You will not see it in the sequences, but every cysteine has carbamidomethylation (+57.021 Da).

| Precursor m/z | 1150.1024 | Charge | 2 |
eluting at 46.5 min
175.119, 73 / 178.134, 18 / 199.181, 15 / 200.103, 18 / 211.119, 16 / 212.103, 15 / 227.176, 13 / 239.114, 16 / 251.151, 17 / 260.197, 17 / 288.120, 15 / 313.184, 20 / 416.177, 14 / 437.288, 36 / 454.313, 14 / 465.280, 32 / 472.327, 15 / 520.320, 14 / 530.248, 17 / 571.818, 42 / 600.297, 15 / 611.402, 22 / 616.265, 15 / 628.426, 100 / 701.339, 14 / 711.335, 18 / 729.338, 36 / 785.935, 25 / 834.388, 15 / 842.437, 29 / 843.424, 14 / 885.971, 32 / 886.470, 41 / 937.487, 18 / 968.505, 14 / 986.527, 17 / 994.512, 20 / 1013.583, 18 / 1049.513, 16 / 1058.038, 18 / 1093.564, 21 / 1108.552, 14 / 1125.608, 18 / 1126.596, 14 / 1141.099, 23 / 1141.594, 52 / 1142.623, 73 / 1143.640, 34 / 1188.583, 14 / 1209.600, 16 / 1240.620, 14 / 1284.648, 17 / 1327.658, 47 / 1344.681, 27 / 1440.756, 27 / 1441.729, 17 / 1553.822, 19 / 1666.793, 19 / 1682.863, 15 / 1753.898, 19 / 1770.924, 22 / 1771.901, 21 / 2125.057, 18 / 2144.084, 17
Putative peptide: IAQSEAELISDEAQADLALRR
Chance of being right: 0.99
Elemental formula: C96H163N29O36 | Error: +3.8 ppm | Intensity explained: 65% | Bond coverage: 12 of 20 | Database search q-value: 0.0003 | Precursor neutral mass: 2298.190 Da
Fragment annotation: 175.12 y(1) +R | 628.43 y(5) | 1013.58 y(9) | 1142.62 y(10) +E | 571.82 y(10)++ | 1344.68 y(12) +SD | 785.94 y(14)++ +LI | 1770.92 y(16) +AE | 885.97 y(16)++ | 1058.04 y(19)++ +QSE | 1093.56 y(20)++ +A | 313.18 b(3) +IAQ | 600.30 b(6) +SEA | 729.34 b(7) +E | 842.44 b(8) +L | 2125.06 b(20) | 611.40 y(5)-NH3 | 1125.61 y(10)-NH3 | 1240.62 y(11)-NH3 | 1327.66 y(12)-NH3 | 1440.76 y(13)-NH3 | 1553.82 y(14)-NH3 | 1682.86 y(15)-NH3 | 1753.90 y(16)-NH3 | 1049.51 y(19)-NH3++ | 711.34 b(7)-H2O | 937.49 b(9)-H2O | 1141.10 prec-H2O++ | 1141.59 prec-NH3++ | 200.10 AQ internal | 288.12 SEA internal | 416.18 AQSE internal | 454.31 LALR internal | 886.47 y(16)++ M+1
Likely also present: IITHPNFNGNTLDNDIM(ox)LIK (2+, m/z 1150.09): 227.18 b(2) | 260.20 y(2) | 465.28 b(4) | 994.51 b(9) | 1108.55 b(10) | 1209.60 b(11)

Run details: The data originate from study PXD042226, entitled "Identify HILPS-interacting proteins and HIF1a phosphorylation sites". The sample material stems from Homo sapiens. The proteins had been digested by trypsin. Which instrument and fragmentation? Q Exactive and HCD.